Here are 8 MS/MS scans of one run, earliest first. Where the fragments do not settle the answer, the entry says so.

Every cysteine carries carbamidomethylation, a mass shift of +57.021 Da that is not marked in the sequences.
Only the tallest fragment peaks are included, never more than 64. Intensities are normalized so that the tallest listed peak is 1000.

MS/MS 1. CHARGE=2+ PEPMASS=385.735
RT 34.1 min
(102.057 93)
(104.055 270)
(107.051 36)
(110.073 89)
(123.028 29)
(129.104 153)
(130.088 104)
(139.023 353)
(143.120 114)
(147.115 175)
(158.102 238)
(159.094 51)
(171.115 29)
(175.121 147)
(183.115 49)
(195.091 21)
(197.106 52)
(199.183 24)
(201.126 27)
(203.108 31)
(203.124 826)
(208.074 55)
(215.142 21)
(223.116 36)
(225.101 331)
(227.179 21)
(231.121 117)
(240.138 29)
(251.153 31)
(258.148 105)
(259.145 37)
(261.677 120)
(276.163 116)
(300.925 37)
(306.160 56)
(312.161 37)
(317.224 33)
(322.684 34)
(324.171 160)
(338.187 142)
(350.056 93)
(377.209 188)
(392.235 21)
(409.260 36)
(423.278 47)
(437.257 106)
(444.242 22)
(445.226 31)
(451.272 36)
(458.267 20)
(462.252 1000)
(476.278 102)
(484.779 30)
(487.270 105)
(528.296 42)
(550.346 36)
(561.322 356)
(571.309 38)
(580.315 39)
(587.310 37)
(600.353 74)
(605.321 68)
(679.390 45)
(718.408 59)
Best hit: unknown

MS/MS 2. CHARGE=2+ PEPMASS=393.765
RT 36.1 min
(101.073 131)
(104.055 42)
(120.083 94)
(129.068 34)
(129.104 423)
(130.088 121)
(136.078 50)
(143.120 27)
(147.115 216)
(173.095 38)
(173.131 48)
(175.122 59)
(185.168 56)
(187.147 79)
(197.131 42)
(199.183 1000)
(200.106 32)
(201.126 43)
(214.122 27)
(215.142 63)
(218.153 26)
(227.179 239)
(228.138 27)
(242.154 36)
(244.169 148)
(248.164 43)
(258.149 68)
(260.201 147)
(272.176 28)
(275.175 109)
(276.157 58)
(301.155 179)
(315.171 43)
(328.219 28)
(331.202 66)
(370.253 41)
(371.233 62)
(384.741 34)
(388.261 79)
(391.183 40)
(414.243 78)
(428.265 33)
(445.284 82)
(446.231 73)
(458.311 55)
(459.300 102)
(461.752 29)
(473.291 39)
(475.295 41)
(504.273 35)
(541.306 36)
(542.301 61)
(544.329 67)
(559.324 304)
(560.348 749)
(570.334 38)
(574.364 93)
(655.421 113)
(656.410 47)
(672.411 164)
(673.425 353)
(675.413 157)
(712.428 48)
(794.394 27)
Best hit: ILTAQLK [0.98]
Theoretical neutral mass: 785.5011 Da
Share of listed intensity explained: 58%
Stretches of unproven order: none
Assigned peaks:
  101.073 imm. Q
  129.104 y1-H2O
  130.088 y1-NH3
  147.115 y1
  173.095 internal TA
  187.147 internal LT-CO
  197.131 internal LT-H2O
  199.183 a2
  200.106 internal AQ
  215.142 internal LT
  227.179 b2
  242.154 internal QL
  260.201 y2
  301.155 internal TAQ
  328.219 y6-H2O²⁺
  370.253 y3-H2O
  371.233 y3-NH3
  388.261 y3
  414.243 internal LTAQ
  459.300 y4
  560.348 y5
  655.421 y6-H2O
  656.410 y6-NH3

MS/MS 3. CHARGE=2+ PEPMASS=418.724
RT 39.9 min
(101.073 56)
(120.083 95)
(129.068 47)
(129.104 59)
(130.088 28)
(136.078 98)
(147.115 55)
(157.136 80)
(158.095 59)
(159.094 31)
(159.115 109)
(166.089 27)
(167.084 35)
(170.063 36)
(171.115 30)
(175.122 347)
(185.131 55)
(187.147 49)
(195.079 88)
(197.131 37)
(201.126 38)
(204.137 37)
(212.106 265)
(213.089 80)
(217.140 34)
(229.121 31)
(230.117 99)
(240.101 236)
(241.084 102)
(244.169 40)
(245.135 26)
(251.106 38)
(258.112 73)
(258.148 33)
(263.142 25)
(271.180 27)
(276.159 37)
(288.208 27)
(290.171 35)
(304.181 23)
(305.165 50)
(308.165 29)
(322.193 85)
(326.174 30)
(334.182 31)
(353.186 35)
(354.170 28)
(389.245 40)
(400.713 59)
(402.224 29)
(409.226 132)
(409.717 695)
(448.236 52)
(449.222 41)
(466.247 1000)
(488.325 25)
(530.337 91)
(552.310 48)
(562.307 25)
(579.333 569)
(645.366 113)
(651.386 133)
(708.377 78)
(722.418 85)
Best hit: no reliable match

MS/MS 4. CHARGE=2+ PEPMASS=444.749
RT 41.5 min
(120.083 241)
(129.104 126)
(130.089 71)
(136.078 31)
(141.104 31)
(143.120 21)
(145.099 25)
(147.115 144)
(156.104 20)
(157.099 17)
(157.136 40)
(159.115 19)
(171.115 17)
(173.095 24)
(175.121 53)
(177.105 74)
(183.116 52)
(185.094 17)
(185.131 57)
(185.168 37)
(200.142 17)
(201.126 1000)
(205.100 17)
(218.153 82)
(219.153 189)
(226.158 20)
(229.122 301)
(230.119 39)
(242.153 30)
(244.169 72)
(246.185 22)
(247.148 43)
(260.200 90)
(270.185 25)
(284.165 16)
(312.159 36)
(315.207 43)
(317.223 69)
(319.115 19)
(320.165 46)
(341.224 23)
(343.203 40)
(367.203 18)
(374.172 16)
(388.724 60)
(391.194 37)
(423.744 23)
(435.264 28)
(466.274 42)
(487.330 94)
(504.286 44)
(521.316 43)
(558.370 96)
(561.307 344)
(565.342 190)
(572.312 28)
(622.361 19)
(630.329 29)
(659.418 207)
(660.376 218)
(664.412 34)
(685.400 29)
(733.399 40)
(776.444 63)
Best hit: DLVGLSER [0.90]
Theoretical neutral mass: 887.4712 Da
Share of listed intensity explained: 43%
Stretches of unproven order: D1-L2, L5-E7
Assigned peaks:
  129.104 internal VG-CO
  143.120 internal GL-CO
  157.099 internal VG
  171.115 internal GL
  175.121 y1
  201.126 a2
  229.122 b2
  270.185 internal LVG
  367.203 b4-H2O
  374.172 y3-NH3
  504.286 y4
  561.307 y5
  660.376 y6

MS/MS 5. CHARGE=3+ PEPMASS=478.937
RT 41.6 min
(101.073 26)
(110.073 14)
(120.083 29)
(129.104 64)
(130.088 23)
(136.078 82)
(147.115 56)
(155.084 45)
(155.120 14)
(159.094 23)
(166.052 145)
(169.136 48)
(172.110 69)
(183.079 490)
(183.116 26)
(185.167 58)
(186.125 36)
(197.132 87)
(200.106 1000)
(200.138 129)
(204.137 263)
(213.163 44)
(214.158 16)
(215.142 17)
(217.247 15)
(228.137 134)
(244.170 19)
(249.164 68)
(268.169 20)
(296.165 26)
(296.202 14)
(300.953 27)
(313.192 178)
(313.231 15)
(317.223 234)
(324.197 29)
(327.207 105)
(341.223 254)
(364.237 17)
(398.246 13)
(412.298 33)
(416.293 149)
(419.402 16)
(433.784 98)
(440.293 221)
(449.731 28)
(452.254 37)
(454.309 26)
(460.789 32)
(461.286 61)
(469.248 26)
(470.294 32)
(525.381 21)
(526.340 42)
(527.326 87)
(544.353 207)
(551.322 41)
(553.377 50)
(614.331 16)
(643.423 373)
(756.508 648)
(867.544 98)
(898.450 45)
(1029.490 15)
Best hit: unassigned

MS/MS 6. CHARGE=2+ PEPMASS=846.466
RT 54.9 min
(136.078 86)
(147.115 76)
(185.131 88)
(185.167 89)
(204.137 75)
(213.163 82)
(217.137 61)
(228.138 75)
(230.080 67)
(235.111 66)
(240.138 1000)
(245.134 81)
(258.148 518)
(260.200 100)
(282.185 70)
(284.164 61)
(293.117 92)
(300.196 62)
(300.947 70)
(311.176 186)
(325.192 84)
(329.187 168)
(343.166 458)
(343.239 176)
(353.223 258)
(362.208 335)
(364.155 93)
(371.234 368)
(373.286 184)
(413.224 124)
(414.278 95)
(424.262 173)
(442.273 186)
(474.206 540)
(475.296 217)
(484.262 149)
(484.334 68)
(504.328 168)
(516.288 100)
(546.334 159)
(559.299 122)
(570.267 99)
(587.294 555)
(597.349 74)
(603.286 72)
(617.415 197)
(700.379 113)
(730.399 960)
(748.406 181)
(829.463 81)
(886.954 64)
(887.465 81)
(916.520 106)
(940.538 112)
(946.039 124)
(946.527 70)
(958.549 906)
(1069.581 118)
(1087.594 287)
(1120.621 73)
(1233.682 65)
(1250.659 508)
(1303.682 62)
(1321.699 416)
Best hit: unidentified

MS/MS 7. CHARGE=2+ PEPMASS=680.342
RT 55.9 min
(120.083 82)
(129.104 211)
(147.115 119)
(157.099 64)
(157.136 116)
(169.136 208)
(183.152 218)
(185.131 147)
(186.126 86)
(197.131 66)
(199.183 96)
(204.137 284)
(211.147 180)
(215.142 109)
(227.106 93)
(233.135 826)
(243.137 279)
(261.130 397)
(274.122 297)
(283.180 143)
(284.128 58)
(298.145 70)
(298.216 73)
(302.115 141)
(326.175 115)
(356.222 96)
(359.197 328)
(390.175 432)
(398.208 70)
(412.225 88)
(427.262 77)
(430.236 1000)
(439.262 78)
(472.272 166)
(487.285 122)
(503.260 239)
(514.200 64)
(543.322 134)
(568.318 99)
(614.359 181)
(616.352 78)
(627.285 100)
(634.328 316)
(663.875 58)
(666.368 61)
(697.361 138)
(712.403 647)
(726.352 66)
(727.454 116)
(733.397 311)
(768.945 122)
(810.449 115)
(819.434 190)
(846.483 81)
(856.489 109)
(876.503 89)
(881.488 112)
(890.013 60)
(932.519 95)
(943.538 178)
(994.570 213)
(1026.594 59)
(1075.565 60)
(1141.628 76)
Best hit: no reliable match

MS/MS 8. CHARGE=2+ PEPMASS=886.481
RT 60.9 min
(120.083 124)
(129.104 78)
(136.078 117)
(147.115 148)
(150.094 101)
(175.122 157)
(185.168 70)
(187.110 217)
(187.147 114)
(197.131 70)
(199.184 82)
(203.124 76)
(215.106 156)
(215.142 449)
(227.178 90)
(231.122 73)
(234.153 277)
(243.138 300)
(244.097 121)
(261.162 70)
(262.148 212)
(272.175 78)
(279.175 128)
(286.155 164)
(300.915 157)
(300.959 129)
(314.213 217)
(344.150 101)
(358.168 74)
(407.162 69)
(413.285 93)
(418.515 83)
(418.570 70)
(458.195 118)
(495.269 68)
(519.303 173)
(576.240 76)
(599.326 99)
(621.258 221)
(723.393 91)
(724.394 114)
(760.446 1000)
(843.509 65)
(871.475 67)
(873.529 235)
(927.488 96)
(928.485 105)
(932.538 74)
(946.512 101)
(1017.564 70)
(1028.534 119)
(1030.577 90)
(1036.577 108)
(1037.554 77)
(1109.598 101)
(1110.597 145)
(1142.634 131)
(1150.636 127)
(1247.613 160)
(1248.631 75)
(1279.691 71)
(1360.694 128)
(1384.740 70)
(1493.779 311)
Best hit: none found

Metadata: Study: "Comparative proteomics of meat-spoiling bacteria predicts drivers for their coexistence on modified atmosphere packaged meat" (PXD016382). Peptides were produced with trypsin as the protease. Instrument: Q Exactive HF-X, HCD.